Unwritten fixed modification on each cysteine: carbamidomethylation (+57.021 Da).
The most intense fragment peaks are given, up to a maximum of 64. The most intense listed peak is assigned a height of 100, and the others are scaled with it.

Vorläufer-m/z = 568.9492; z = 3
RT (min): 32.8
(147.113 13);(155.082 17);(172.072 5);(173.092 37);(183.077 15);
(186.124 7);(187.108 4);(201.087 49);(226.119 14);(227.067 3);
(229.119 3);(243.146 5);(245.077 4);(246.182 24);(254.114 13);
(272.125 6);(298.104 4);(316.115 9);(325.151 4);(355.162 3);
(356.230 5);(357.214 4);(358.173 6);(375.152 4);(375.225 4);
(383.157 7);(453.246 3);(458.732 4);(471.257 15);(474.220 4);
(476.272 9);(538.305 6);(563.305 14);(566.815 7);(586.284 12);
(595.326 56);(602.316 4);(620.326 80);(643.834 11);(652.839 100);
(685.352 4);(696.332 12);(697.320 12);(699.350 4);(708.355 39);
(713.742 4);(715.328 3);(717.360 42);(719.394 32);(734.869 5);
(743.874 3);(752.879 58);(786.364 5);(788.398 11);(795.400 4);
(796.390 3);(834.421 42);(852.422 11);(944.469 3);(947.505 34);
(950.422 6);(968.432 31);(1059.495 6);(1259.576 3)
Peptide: EAAEDGGKLDVGSTEVK [99%]
Mods: none
Elemental formula: C70H117N19O30
Cleavages seen: 16 of 16
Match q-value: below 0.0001
Labelled peaks:
147.113  y(1)
173.092  a(2)
183.077  b(2)-H2O
186.124  int GK
201.087  b(2)
227.067  int ED-H2O
229.119  int LD
243.146  int GGK
245.077  int ED
246.182  y(2)
254.114  b(3)-H2O
272.125  b(3)
298.104  int AED-H2O
316.115  int AED
356.230  int GGKL
357.214  y(3)-H2O
358.173  int DGGK
375.152  int GSTE
375.225  y(3)
383.157  b(4)-H2O
476.272  y(4)
538.305  y(10)(2+)
563.305  y(5)
566.815  y(11)(2+)
595.326  y(12)(2+)
602.316  y(6)-H2O
620.326  y(6)
643.834  y(13)-H2O(2+)
652.839  y(13)(2+)
708.355  y(14)-H2O(2+)
717.360  y(14)(2+)
719.394  y(7)
743.874  y(15)-H2O(2+)
752.879  y(15)(2+)
788.398  y(16)(2+)
834.421  y(8)
947.505  y(9)
968.432  b(10)-H2O

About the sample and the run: organism=Cricetulus griseus. Sample details: strain: CHO-K1GS (non-antibody producing); material: cell pellet; medium: CD FortiCHO with 4 mM L-glutamine; treatment: cycloheximide before harvest; dose: 100 µg/ml for 5 min; time: 96 h (exponential phase). The digesting enzyme was trypsin. Spectra from Orbitrap Eclipse, fragmentation method HCD.